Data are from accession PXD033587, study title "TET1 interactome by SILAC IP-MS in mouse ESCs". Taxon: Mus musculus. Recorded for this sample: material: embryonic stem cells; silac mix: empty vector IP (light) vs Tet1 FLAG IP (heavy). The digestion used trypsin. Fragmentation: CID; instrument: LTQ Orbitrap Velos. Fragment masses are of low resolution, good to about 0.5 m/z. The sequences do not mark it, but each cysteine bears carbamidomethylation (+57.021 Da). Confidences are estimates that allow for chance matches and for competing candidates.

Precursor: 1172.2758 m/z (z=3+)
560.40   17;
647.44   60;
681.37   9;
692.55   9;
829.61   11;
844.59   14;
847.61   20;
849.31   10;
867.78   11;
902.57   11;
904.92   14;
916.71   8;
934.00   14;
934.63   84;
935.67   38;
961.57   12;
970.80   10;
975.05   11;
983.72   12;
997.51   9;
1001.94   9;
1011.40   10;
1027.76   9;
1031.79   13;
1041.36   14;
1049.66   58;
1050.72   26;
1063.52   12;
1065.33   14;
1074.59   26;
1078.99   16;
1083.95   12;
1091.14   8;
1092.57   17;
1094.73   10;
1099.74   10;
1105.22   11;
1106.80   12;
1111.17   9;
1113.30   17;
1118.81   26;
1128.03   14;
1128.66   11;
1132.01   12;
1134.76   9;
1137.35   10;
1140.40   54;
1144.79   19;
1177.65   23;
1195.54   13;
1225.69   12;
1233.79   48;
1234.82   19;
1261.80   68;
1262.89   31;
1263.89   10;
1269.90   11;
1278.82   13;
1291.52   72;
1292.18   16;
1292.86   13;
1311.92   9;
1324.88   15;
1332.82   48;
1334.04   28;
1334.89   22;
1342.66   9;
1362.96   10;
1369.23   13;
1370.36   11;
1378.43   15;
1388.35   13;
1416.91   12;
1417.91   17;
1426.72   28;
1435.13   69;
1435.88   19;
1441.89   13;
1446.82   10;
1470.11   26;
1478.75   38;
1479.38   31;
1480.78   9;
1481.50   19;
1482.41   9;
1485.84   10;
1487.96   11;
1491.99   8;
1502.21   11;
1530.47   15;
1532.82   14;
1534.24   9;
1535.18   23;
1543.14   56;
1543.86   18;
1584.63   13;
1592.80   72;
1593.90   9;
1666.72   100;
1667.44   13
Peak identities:
| m/z | ion |
|---|---|
| 560.40 | y4 |
| 647.44 | y5 +S |
| 847.61 | y7 +SL |
| 934.63 | y8 +S |
| 1049.66 | y9 +D |
| 1261.80 | y11 +VL |
| 1332.82 | y12 +A |
| 1532.82 | y14 +SL |
| 1324.88 | y24++ |
| 1417.91 | y26++ +SV |
| 1535.18 | y28++ +PH |
| 1491.99 | b14 |
| 1233.79 | b23++ |
| 1291.52 | b24++ +D |
| 1378.43 | b26++ +SS |
| 1435.13 | b27++ +L |
| 1478.75 | b28++ +S |
| 1543.14 | b29++ +E |
| 1592.80 | b30++ +V |
| 935.67 | y8 isotope |
| 1050.72 | y9 isotope |
| 1262.89 | y11 isotope |
Best match: LVFSPHSVPLLTSLSEDCSLAVLDSSLSEVFR(+10.01) (confidence 0.99)
PTMs: a heavy SILAC label on R32
Formula: C150[13C]6H250N34[15N]4O51S
Theoretical neutral mass: 3513.7941 Da
Precursor error: +3.3 ppm
Intensity explained: 43%
Cleavages seen: 15 of 31
Protein match: Methylosome protein WDR77 (Wdr77, Q99J09)
Location: 261-292